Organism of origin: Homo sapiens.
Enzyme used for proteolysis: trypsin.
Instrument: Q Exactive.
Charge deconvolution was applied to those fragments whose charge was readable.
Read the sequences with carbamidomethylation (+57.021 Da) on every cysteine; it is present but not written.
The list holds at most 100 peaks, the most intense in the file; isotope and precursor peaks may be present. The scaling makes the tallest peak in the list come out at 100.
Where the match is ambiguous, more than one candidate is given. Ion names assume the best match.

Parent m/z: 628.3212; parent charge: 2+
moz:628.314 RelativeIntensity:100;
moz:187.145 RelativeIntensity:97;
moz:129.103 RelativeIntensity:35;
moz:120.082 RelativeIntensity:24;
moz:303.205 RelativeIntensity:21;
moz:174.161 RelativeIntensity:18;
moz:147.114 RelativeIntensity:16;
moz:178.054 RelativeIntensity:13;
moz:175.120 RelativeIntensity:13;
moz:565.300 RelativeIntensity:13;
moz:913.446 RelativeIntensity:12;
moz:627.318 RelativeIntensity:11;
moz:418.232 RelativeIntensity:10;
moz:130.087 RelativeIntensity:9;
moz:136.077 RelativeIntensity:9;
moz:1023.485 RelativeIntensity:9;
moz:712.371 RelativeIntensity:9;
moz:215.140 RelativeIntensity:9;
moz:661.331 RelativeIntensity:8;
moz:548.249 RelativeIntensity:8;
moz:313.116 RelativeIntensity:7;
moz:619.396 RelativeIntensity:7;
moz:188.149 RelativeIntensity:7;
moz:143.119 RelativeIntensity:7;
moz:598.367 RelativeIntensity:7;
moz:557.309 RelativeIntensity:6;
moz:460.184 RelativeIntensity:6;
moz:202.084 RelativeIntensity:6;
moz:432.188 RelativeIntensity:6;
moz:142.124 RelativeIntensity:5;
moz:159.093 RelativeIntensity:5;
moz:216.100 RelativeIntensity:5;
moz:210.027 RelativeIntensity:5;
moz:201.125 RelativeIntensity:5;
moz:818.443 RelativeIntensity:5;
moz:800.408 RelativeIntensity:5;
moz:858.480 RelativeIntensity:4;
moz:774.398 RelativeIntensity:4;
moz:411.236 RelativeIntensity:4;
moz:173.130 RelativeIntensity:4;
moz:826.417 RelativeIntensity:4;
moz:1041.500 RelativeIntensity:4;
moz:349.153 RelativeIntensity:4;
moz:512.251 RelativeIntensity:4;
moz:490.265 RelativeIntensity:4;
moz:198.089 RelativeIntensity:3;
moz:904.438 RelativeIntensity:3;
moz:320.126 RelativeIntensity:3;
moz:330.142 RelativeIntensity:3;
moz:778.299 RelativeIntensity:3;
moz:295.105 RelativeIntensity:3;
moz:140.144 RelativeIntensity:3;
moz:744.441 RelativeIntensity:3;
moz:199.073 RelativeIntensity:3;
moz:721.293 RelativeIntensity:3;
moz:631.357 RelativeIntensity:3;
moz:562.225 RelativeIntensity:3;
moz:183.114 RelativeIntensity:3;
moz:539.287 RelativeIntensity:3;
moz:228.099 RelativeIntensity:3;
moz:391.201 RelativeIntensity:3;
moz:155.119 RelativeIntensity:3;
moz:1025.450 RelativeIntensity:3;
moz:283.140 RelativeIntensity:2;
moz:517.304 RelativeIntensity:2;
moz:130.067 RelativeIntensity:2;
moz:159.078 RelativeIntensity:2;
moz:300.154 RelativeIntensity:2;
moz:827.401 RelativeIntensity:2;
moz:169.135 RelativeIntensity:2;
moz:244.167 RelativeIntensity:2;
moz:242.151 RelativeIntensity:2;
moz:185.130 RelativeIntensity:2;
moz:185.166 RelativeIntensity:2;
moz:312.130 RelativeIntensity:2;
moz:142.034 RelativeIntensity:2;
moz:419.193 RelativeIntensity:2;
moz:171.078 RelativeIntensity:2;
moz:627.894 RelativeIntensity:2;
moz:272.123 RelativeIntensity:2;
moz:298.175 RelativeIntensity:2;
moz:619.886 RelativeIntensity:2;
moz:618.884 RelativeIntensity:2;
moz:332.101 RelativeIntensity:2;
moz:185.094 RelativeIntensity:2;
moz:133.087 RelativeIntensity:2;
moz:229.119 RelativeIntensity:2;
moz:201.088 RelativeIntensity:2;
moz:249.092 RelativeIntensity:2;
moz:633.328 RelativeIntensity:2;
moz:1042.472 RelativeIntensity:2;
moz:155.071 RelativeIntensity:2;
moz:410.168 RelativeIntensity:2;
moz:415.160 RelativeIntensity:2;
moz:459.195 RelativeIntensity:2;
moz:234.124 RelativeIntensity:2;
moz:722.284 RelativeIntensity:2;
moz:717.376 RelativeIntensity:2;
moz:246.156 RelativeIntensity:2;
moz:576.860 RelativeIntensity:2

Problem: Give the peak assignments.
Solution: 147.114 [y1 +K] | 303.205 [y3 +GV] | 418.232 [y4 +D] | 565.300 [y5 +F] | 712.371 [y6 +F] | 826.417 [y7 +N] | 913.446 [y8 +S] | 1041.500 [y9 +Q] | 215.140 [b2 +TI] | 129.103 [y1-H2O] | 130.087 [y1-NH3] | 512.251 [y9-H2O^2] | 187.145 [a2] | 198.089 [internal QS-H2O] | 202.084 [internal SN] | 216.100 [internal QS] | 242.151 [internal IQ] | 312.130 [internal QSN-H2O] | 320.126 [internal FDG] | 330.142 [internal QSN] | 349.153 [internal SNF] | 419.193 [internal FDGV] | 120.082 [Imm-F] | 188.149 [a2 iso1]

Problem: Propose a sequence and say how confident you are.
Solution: TIQSNFFDGVK
P(correct): 99%

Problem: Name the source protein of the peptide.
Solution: Synaptojanin-2 (SYNJ2, O15056), residues 467 to 477.

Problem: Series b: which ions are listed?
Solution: b2.